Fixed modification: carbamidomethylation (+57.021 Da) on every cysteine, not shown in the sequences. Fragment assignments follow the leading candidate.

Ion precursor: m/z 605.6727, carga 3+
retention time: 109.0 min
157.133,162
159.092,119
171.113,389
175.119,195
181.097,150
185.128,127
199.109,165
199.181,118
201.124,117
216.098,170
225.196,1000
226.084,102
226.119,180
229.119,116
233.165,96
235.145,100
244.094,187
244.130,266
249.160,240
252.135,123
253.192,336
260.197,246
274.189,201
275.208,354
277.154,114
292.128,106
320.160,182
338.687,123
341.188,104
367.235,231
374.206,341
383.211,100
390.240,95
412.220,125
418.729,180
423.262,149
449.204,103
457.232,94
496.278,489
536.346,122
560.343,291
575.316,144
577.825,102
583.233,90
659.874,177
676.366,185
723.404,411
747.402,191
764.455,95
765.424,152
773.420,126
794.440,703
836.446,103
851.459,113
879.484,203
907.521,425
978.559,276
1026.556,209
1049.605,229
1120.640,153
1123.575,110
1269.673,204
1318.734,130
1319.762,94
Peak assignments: 171.113 is b2 | 260.197 is y2 | 423.262 is y3 | 536.346 is y4 | 577.825 is y9^2+ | 764.455 is y6 | 773.420 is y12^2+ | 851.459 is y14^2+ | 879.484 is y7 | 1026.556 is y8 | 1269.673 is y10
Shortlist:
  IGVYLDKFDVELYLK - 0.99
Formula: C88H135N17O24
Theoretical neutral mass: 1813.9866 Da
Mass error: +5.3 ppm
Intensity explained: 15%
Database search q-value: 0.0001
Protein match: Luciferin 4-monooxygenase (101735849, A0A8R2R2D4)
Residues: 252-266
Stretches of unproven order: Y4-L5, V10-E11, L14-K15

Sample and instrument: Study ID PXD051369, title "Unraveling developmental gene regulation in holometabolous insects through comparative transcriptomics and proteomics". The sample was taken from Bombyx mori. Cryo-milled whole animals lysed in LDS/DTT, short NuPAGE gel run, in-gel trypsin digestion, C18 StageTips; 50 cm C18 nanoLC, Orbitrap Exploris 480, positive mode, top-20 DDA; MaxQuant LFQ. Conditions of this sample: material: whole animal; time: egg, freshly laid (white); stage: egg. Digestion: trypsin. These are HCD spectra acquired on Orbitrap Exploris 480.